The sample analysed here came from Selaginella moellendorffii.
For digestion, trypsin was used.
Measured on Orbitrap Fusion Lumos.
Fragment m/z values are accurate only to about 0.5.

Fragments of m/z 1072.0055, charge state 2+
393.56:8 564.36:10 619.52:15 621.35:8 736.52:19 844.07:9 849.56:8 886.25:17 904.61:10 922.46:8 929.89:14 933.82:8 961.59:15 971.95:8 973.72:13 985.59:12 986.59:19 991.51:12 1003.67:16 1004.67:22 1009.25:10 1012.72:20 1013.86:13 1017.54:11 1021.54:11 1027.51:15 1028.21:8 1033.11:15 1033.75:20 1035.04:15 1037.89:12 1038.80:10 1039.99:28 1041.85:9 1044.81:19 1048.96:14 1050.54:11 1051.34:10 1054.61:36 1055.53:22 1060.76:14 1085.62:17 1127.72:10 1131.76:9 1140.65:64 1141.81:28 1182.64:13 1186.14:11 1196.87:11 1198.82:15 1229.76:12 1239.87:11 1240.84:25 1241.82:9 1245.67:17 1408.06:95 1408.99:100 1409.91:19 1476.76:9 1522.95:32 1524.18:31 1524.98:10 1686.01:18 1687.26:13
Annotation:
  393.56 y2
  619.52 y4
  1012.72 y7
  1140.65 y8
  1239.87 y9
  1408.06 y11
  1522.95 y12
  1686.01 y13
  929.89 y15²⁺
  621.35 b6
  736.52 b7
  904.61 b9
  1003.67 b10
  1131.76 b11
  985.59 b10-H2O
  1229.76 b12-NH3
  1013.86 y7 13C
  1141.81 y8 13C
  1408.99 y11 13C
Proposed sequence: ATIGDYDPAVQDDYLLW(diox)R
Conf.: 85%
Modified residues: dioxidation on W17
Theoretical neutral mass: 2141.9906 Da
Share of listed intensity explained: 44%
Cleavages seen: 9 of 17
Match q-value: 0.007
Measured neutral mass: 2141.996 Da